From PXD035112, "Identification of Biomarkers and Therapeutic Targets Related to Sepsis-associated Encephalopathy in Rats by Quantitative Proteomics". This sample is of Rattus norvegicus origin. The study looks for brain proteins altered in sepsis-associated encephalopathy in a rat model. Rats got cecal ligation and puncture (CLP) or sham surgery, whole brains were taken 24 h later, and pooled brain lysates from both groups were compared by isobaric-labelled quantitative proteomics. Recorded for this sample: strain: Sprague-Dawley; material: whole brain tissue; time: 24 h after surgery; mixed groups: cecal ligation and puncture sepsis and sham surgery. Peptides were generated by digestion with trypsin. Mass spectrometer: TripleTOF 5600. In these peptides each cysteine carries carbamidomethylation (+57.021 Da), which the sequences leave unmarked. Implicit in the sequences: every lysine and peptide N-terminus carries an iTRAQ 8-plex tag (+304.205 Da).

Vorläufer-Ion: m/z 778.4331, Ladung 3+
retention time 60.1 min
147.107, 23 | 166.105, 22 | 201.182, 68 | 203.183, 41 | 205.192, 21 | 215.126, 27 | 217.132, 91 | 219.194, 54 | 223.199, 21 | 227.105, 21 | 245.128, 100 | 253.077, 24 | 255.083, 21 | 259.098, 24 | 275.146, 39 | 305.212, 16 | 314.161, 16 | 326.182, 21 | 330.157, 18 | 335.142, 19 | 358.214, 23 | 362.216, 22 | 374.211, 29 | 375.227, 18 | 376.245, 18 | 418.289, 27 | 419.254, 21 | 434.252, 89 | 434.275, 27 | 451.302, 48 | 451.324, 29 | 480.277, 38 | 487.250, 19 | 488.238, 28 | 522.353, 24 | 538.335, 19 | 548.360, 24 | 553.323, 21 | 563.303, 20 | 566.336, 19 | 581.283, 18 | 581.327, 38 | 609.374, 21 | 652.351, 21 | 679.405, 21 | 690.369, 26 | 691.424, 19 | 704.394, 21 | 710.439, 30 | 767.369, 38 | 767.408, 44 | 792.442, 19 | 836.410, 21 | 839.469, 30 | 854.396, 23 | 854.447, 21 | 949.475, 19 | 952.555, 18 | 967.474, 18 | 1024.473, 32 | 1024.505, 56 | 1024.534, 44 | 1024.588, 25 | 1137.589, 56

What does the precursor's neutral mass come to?
Subtract 1.00728 from the m/z and multiply the result by 3: 2332.277 Da.

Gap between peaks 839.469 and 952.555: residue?
The separation is 113.086, consistent with leucine or isoleucine (L/I) at residue mass 113.084.

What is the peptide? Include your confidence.
EFADSLGIPFLETSAK
Confidence in the match: 99%

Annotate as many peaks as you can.
451.32 → y1
522.35 → y2
609.37 → y3
710.44 → y4
839.47 → y5
952.56 → y6
434.25 → b1
581.33 → b2
652.35 → b3
767.37 → b4
1024.53 → b7
1137.59 → b8
563.30 → b2-H2O
836.41 → b5-H2O
949.48 → b6-H2O
553.32 → a2
358.21 → int(IPF)
487.25 → int(PFLE)
305.21 → cleaved tag

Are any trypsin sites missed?
Zero missed sites.